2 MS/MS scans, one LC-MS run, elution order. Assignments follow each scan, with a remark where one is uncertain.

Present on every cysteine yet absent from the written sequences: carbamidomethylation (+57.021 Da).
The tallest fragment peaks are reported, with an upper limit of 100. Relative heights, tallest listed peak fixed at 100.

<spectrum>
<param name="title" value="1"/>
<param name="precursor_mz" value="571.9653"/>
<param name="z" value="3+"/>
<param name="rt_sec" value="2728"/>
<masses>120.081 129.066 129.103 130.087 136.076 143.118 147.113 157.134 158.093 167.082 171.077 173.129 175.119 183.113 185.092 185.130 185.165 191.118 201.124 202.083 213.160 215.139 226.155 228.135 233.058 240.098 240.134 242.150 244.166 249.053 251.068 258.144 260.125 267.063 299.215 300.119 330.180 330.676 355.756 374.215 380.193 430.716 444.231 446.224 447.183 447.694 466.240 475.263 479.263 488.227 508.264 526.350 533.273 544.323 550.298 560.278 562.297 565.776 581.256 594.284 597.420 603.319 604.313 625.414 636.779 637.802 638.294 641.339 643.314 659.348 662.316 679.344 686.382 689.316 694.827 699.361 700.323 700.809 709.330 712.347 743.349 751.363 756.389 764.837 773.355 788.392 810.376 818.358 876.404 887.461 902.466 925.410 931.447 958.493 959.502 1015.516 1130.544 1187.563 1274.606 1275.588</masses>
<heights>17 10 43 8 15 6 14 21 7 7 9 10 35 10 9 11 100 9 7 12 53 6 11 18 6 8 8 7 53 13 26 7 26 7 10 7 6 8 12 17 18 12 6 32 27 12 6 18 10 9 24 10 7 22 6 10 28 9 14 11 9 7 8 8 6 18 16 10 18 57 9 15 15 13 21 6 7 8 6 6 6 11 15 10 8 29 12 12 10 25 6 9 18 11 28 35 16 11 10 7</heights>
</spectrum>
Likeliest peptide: LVINSGN[Deamidated]GAVEDRKPSG
Conf.: 0.99
Modified residues: deamidation on N7
Bond coverage: 12 of 16
Residues whose order the peaks leave open: L1-V2, R13-K14, P15-G17
Labelled peaks: 185.17 (a2); 213.16 (b2); 228.14 (int. GAV); 260.13 (y3); 330.18 (y6^2); 444.23 (y8^2); 508.26 (y10^2); 544.32 (y5); 565.78 (y11^2); 594.28 (y12^2); 637.80 (y13^2); 641.34 (y6-18); 659.35 (y6); 694.83 (y14^2); 699.36 (b7); 751.36 (y15^2); 756.39 (b8); 788.39 (y7); 887.46 (y8); 958.49 (y9); 1015.52 (y10); 1130.54 (y11); 1187.56 (y12); 1274.61 (y13)

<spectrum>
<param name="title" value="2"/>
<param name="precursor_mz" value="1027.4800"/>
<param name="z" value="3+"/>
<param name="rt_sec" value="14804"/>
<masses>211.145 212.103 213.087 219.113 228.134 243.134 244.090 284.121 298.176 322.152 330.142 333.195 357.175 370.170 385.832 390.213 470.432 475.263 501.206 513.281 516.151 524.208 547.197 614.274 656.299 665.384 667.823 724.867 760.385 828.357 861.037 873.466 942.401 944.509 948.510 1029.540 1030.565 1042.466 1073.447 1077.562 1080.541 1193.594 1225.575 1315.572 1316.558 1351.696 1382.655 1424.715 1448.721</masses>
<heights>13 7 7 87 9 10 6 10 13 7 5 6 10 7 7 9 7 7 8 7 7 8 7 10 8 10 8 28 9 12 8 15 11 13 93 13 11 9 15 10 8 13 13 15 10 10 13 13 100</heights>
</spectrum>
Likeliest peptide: AFVPISGWN[Deamidated]GDNMLEPSANMPWFKGWK
Conf.: 0.65
Alternatives: AFVPISGWNGDN[Deamidated]MLEPSANMPWFKGWK (0.15); AFVPISGWNGDNMLEPSANMPWFKGWK selected as M+1 (0.05)
Labelled peaks for the first candidate: 211.15 (int. PI); 219.11 (b2); 243.13 (int. LE); 298.18 (int. PIS); 333.20 (y2); 390.21 (y3); 665.38 (y5); 667.82 (y11-17^2); 724.87 (y12^2); 948.51 (y7); 1193.59 (y9); 1448.72 (y12)

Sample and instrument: Source organism: Homo sapiens. Sample conditions: material: colon mucosa biopsy (sigmoid); clinical group: ulcerative colitis (non-inflamed tissue); method: nanoLC C18, Q Exactive Plus, positive DDA, label-free. Dissociation method: HCD.